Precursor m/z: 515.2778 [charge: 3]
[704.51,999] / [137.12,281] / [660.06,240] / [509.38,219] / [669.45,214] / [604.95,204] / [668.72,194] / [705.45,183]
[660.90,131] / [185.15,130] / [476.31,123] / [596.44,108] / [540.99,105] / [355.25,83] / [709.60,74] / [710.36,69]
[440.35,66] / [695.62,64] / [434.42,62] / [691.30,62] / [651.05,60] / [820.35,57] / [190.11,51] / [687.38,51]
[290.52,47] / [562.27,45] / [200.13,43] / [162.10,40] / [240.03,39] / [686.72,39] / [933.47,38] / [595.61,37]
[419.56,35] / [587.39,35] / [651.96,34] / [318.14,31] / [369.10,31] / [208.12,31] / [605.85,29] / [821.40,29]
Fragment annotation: 185.15 (y1) | 476.31 (y7++) | 540.99 (y8++) | 604.95 (y9++) | 668.72 (y10++) | 704.51 (y11++) | 208.12 (b2) | 434.42 (y3-H2O) | 562.27 (y4-H2O) | 691.30 (y5-H2O) | 933.47 (y7-H2O) | 660.06 (y10-H2O++) | 190.11 (b2-H2O) | 355.25 (y5++ or y8-H2O+++) | 509.38 (prec-H2O+++)
Interpretation: K[Label:13C(6)15N(2)]AQQELEEQTR[Label:13C(6)15N(4)]R[Label:13C(6)15N(4)]
Probability: 0.99
Modifications: a heavy SILAC label on K1, a heavy SILAC label on R11 and a heavy SILAC label on R12 | Formula: C43[13C]18H106N12[15N]10O23 | Error: +0.5 ppm | Cleavages seen: 6 of 11 | Protein: Moesin (MSN, P26038) | Protein positions: 360-371 | Measured neutral mass: 1542.812 Da | Residues whose order the peaks leave open: L6-R11

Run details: The biological source of the sample is Homo sapiens. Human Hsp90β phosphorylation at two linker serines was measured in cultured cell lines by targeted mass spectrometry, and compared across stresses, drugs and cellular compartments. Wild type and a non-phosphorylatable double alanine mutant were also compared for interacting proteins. The instrument was Orbitrap Fusion. The fragment scans are low resolution (about ±0.5 m/z).